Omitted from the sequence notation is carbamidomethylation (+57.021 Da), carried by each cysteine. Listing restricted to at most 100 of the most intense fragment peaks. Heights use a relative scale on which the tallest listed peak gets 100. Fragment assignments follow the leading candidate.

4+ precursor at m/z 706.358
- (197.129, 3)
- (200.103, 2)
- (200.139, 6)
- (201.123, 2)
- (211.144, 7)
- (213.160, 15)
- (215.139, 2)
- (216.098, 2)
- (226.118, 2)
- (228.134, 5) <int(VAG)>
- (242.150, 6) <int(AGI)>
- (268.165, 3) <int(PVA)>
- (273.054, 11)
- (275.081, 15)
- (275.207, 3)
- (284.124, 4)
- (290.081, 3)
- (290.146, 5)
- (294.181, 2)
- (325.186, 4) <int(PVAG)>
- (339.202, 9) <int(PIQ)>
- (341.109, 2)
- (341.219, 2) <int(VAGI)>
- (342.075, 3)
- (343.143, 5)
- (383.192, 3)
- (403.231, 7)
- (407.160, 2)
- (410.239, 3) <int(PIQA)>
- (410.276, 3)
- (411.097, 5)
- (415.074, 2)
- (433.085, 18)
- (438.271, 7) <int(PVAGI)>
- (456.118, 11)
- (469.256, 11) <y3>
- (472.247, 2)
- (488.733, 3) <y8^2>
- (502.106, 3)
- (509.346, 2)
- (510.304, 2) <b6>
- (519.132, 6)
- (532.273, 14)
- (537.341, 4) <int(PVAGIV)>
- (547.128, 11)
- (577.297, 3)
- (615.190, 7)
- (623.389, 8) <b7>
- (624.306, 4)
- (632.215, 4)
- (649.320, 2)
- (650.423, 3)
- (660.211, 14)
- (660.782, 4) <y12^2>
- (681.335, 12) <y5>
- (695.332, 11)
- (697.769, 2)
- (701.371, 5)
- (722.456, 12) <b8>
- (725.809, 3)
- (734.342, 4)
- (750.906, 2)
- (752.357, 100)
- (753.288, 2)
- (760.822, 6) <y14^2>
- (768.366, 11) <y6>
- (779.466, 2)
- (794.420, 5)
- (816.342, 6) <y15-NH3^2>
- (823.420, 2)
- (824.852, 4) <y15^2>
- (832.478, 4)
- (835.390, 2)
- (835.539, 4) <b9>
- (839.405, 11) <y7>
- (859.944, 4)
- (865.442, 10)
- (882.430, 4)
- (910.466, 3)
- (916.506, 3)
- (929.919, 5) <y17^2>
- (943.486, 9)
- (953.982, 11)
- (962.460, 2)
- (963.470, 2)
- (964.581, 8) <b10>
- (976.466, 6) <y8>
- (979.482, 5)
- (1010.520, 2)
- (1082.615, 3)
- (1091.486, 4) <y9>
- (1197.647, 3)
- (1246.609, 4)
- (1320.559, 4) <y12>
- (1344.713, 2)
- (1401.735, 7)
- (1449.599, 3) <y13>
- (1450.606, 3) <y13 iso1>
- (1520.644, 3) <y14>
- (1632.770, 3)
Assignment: GKPVAGIVIEPIQAEGGDN[+0.9840]HASPDFFR
Chance of being right: 98%
PTMs: deamidation on N19; Molecular formula: C126H192N34O40; Calculated monoisotopic mass: 2821.4035 Da; Matched intensity: 28%; Protein match: 4-aminobutyrate aminotransferase, mitochondrial (abat, A0A8C4DWV3); Protein's organism: Dicentrarchus labrax; Precursor neutral mass: 2821.403 Da; Stretches of unproven order: G1-G6, P11-I12, G16-D18, P23-D24, F25-R27

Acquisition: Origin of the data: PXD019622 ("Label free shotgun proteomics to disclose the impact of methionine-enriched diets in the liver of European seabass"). The analysed material came from Dicentrarchus labrax. Experimental condition: material: liver; time: 85 days of feeding. Enzymatic digestion was performed using trypsin. The mass spectrometer was Q Exactive.